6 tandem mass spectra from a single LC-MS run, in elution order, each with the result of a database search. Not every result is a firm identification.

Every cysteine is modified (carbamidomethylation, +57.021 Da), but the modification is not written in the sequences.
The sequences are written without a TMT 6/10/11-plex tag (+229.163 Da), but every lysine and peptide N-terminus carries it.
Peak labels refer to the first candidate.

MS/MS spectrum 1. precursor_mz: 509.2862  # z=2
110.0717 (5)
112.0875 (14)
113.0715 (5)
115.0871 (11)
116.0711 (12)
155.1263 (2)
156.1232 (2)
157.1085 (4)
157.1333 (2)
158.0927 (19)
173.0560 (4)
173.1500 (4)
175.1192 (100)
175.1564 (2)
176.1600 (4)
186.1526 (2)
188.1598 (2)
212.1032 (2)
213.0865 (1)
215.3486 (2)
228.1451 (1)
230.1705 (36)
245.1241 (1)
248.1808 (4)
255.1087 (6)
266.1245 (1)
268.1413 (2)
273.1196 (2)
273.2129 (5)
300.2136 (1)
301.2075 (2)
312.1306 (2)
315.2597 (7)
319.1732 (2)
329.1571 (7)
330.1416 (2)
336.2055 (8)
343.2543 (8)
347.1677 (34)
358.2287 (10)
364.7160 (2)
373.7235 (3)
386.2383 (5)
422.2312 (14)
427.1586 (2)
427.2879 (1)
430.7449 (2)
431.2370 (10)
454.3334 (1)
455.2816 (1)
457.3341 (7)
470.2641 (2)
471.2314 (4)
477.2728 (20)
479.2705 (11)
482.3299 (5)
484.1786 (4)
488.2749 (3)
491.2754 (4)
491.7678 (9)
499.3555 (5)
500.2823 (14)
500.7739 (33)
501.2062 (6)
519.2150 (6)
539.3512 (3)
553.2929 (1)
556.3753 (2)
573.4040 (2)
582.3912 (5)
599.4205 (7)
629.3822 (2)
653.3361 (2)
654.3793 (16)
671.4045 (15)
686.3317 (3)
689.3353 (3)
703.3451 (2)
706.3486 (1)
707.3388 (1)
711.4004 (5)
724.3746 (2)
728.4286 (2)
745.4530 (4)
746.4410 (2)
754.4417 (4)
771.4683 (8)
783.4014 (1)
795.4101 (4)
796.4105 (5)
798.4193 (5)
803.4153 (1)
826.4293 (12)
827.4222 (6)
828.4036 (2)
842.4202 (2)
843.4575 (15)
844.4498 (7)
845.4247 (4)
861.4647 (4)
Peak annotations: 175.1192 -> y1 +R; 347.1677 -> y3 +GD; 519.2150 -> y5 +GD; 343.2543 -> b1 +L; 499.3555 -> b2 +R; 556.3753 -> b3 +G; 671.4045 -> b4 +D; 336.2055 -> b4 2+; 728.4286 -> b5 +G; 364.7160 -> b5 2+; 843.4575 -> b6 +D; 422.2312 -> b6 2+; 157.1085 -> y1-H2O; 158.0927 -> y1-NH3; 273.1196 -> y2-NH3; 329.1571 -> y3-H2O; 330.1416 -> y3-NH3; 501.2062 -> y5-H2O; 482.3299 -> b2-NH3; 539.3512 -> b3-NH3; 654.3793 -> b4-NH3; 711.4004 -> b5-NH3; 826.4293 -> b6-NH3; 315.2597 -> a1; 500.2823 -> precursor-H2O 2+; 500.7739 -> precursor-NH3 2+; 173.0560 -> int(GD); 112.0875 -> Imm-R-NH3; 230.1705 -> tag ion
Best hit: LRGDGDR
Probability correct: 0.98
Precursor error: +1.2 ppm

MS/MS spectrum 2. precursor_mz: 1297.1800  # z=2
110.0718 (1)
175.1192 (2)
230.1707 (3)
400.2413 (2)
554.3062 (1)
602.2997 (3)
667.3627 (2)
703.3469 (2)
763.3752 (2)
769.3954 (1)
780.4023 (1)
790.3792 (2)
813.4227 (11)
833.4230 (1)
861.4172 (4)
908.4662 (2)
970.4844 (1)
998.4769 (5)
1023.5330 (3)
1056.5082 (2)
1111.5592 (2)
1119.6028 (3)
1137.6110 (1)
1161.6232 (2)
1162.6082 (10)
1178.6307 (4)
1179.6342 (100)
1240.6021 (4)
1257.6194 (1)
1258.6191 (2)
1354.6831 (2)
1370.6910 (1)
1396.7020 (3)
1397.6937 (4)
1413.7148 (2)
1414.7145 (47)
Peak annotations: 175.1192 -> y1 +R; 1179.6342 -> y8; 602.2997 -> b3 +QED; 703.3469 -> b4 +T; 1414.7145 -> b11; 1161.6232 -> y8-H2O; 1162.6082 -> y8-NH3; 1396.7020 -> b11-H2O; 230.1707 -> tag ion; 1397.6937 -> b11-H2O 13C
Best hit: QEDTGPTQVQTEKGAFNER
Probability correct: 0.60
Other possibilities: anything else (0.40)

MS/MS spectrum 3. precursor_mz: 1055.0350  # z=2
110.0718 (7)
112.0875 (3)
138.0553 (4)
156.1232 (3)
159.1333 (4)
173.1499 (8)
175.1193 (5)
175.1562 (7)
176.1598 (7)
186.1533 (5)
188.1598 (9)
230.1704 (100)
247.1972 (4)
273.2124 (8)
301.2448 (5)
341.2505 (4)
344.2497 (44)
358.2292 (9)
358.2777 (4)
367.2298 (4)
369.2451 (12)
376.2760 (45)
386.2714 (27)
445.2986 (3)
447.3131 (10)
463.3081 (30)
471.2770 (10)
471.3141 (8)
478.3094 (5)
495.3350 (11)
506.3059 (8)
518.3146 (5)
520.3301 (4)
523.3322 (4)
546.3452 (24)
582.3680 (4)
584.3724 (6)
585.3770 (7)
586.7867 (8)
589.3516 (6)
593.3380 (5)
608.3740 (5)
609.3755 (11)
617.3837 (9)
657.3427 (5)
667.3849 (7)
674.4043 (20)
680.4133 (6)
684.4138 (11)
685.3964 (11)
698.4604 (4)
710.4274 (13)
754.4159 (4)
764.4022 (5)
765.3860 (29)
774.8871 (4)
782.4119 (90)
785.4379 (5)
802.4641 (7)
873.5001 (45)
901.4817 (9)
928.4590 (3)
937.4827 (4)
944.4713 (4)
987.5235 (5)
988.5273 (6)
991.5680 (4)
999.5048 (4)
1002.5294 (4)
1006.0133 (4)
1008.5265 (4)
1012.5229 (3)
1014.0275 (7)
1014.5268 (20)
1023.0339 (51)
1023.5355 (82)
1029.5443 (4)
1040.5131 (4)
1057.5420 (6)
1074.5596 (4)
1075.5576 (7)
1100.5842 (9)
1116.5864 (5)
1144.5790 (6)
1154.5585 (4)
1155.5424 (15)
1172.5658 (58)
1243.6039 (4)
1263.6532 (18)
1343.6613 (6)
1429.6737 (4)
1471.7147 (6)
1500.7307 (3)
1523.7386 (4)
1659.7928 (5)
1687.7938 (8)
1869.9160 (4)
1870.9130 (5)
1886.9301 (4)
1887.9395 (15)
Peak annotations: 376.2760 -> y1 +K; 463.3081 -> y2 +S; 386.2714 -> b1 +R; 523.3322 -> b2 +H; 667.3849 -> b4 +SG; 782.4119 -> b5 +D; 1057.5420 -> b8 +FGA; 1172.5658 -> b9 +D; 586.7867 -> b9 2+; 1243.6039 -> b10 +A; 445.2986 -> y2-H2O; 546.3452 -> y3-CH4SO; 617.3837 -> y4-CH4SO; 674.4043 -> y5-CH4SO; 802.4641 -> y6-CH4SO; 873.5001 -> y7-CH4SO; 988.5273 -> y8-CH4SO; 1116.5864 -> y10-CH4SO; 1263.6532 -> y11-CH4SO; 1659.7928 -> y15-CH4SO; 506.3059 -> b2-NH3; 593.3380 -> b3-NH3; 764.4022 -> b5-H2O; 765.3860 -> b5-NH3; 1040.5131 -> b8-NH3; 1154.5585 -> b9-H2O; 1155.5424 -> b9-NH3; 358.2777 -> a1; 495.3350 -> a2; 582.3680 -> a3; 754.4159 -> a5; 1029.5443 -> a8; 1144.5790 -> a9; 1023.0339 -> precursor-CH4SO 2+; 110.0718 -> Imm-H; 112.0875 -> Imm-R-NH3; 230.1704 -> tag ion; 1023.5355 -> precursor-CH4SO 2+ 13C
Best hit: RHSGDFGADAQGAM[Oxidation]SK
Probability correct: 0.99
Precursor error: +3.8 ppm

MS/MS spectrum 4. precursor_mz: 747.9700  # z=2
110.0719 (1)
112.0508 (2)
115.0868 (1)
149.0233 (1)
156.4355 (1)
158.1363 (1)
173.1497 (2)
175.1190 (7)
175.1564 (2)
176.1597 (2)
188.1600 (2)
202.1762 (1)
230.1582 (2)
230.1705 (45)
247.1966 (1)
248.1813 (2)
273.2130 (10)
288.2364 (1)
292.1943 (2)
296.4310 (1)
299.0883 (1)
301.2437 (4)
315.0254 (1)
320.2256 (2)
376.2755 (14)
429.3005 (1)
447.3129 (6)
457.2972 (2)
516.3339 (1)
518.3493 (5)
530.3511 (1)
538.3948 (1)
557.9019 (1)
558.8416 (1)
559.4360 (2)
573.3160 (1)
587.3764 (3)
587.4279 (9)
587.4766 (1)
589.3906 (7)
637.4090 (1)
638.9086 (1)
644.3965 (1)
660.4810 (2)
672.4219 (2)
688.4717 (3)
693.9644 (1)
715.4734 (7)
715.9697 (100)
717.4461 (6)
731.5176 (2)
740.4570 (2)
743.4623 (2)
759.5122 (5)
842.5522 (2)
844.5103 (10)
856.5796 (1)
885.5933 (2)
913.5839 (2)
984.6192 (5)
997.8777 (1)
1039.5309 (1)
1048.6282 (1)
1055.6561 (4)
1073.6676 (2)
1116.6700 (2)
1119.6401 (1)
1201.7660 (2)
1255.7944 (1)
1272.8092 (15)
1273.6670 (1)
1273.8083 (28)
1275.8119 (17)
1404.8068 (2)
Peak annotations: 376.2755 -> y1 +K; 447.3129 -> y2 +A; 518.3493 -> y3 +A; 589.3906 -> y4 +A; 587.4279 -> b1 +K; 688.4717 -> b2 +T; 759.5122 -> b3 +A; 1048.6282 -> b6 +M[Oxidation]AA; 429.3005 -> y2-H2O; 672.4219 -> y5-CH4SO; 743.4623 -> y6-CH4SO; 844.5103 -> y7-CH4SO; 842.5522 -> b4-CH4SO; 913.5839 -> b5-CH4SO; 984.6192 -> b6-CH4SO; 1055.6561 -> b7-CH4SO; 559.4360 -> a1; 660.4810 -> a2; 731.5176 -> a3; 715.9697 -> precursor-CH4SO 2+; 230.1705 -> tag ion
Best hit: KTAM[Oxidation]AAAK
Probability correct: 0.90
Precursor error: +3.1 ppm

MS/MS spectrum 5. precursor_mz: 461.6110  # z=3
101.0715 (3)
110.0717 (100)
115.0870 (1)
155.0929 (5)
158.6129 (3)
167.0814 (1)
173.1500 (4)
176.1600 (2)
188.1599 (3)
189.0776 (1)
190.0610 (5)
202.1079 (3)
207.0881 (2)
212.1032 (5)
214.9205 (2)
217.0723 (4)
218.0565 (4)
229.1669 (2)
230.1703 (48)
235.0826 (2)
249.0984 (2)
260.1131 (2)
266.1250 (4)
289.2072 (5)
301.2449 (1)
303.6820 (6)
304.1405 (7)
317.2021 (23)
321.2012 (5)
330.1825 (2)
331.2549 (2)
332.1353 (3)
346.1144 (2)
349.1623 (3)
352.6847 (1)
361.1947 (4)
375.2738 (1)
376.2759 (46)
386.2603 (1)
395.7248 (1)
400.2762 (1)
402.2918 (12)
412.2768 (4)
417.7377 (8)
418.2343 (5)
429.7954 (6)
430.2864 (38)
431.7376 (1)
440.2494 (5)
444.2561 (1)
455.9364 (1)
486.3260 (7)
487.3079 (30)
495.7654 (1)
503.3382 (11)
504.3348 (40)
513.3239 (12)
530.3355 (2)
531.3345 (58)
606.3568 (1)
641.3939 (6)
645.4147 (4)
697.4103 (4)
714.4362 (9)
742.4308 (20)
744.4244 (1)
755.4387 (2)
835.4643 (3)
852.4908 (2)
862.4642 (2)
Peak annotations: 376.2759 -> y1 +K; 504.3348 -> y2 +Q; 641.3939 -> y3 +H; 321.2012 -> y3 2+; 755.4387 -> y4 +N; 852.4908 -> y5 +P; 317.2021 -> b1 +S; 430.2864 -> b2 +L; 531.3345 -> b3 +T; 742.4308 -> b5 +PN; 440.2494 -> b6 2+ +H; 486.3260 -> y2-H2O; 487.3079 -> y2-NH3; 835.4643 -> y5-NH3; 418.2343 -> y5-NH3 2+; 412.2768 -> b2-H2O; 513.3239 -> b3-H2O; 862.4642 -> b6-NH3; 431.7376 -> b6-NH3 2+; 495.7654 -> b7-NH3 2+; 289.2072 -> a1; 402.2918 -> a2; 503.3382 -> a3; 714.4362 -> a5; 455.9364 -> precursor-NH3 3+; 212.1032 -> int(PN); 266.1250 -> int(HQ); 349.1623 -> int(PNH); 101.0715 -> Imm-Q; 110.0717 -> Imm-H; 230.1703 -> tag ion
Best hit: SLTPNHQK
Probability correct: 0.99
Precursor error: +2.0 ppm

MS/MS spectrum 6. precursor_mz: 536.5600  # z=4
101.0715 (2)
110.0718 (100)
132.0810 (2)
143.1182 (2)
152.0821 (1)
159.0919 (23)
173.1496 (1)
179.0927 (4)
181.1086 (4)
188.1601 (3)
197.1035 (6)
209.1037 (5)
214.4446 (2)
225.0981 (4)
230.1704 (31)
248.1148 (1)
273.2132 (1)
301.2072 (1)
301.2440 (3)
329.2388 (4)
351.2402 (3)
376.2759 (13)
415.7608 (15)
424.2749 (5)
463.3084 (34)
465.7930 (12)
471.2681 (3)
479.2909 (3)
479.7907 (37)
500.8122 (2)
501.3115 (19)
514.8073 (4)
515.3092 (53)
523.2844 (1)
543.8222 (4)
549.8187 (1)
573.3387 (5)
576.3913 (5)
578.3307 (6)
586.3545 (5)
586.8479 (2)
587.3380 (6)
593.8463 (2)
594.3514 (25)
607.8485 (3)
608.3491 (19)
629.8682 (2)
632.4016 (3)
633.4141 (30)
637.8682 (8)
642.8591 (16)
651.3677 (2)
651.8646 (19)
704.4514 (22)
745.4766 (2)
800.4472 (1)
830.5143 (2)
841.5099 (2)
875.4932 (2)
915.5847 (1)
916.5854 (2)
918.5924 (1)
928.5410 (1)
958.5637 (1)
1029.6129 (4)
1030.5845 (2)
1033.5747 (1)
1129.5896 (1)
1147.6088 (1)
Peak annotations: 376.2759 -> y1 +K; 463.3084 -> y2 +S; 576.3913 -> y3 +I; 633.4141 -> y4 +G; 704.4514 -> y5 +A; 841.5099 -> y6 +H; 928.5410 -> y7 +S; 351.2402 -> b3 2+ +GKG; 830.5143 -> b4 +E; 415.7608 -> b4 2+; 479.7907 -> b5 2+ +Q; 1029.6129 -> b6 +A; 515.3092 -> b6 2+; 608.3491 -> b7 2+ +W; 651.8646 -> b8 2+ +S; 523.2844 -> b11 3+ +HAG; 642.8591 -> b8-H2O 2+; 181.1086 -> int(HA-CO); 197.1035 -> int(SH-CO); 209.1037 -> int(HA); 225.0981 -> int(SH); 101.0715 -> Imm-Q; 110.0718 -> Imm-H; 159.0919 -> Imm-W; 230.1704 -> tag ion
Best hit: GKGEQAWSHAGISK
Probability correct: 0.90
Precursor error: -2.1 ppm

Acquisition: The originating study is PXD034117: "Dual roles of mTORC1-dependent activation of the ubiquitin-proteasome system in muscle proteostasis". Organism of origin: Mus musculus. Recorded for this sample: material: skeletal muscle. Protein digestion was performed with trypsin. Data were collected on Q Exactive HF.